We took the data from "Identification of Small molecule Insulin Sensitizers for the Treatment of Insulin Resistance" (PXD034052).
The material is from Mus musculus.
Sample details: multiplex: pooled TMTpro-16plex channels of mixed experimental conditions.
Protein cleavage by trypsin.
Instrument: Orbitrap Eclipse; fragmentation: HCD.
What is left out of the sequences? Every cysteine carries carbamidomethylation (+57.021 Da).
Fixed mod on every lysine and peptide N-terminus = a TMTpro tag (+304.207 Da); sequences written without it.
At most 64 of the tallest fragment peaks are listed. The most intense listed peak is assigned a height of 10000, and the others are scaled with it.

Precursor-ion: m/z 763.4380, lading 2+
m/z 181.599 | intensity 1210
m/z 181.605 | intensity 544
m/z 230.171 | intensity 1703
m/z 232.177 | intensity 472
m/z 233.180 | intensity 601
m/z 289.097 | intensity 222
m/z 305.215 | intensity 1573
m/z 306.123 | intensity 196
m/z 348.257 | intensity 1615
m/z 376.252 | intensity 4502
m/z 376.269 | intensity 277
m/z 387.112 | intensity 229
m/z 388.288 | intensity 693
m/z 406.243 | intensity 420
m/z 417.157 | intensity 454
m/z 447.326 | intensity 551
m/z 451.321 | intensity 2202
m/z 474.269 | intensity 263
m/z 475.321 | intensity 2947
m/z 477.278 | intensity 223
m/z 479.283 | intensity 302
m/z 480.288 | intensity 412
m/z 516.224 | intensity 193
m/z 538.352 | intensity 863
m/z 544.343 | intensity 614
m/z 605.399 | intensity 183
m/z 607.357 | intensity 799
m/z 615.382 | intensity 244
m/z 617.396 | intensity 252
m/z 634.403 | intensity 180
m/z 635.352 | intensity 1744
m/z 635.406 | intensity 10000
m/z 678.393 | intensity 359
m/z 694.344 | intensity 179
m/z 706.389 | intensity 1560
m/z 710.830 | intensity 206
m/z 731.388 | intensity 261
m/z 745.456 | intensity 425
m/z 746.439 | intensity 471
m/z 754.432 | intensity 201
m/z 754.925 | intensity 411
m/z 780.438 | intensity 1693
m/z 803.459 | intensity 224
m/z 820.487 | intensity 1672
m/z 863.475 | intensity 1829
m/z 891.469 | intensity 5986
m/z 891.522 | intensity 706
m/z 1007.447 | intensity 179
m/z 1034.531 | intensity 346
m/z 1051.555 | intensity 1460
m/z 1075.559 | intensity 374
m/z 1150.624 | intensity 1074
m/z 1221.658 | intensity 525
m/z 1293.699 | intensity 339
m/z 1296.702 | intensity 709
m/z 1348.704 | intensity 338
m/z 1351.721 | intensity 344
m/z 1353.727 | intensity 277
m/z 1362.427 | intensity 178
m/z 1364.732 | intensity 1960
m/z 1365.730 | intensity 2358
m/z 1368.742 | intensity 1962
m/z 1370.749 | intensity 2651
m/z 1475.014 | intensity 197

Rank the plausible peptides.
AVCAGQPSK 99%

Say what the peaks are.
  451.321 y1
  538.352 y2
  635.406 y3
  820.487 y5
  891.522 y6
  1051.555 y7
  1150.624 y8
  376.252 b1
  475.321 b2
  635.352 b3
  706.389 b4
  891.469 b6
  1075.559 b8
  617.396 y3-H2O
  745.456 y4-H2O
  746.439 y4-NH3
  803.459 y5-NH3
  1034.531 y7-NH3
  348.257 a1
  447.326 a2
  607.357 a3
  678.393 a4
  863.475 a6
  754.432 p-H2O++
  754.925 p-NH3++
  289.097 int(CAG)
  417.157 int(CAGQ)
  305.215 cleaved tag

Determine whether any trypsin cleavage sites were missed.
It has none.

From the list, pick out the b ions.
b1, b2, b3, b4, b6 and b8.

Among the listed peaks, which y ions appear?
y1, y2, y3, y5, y6, y7 and y8.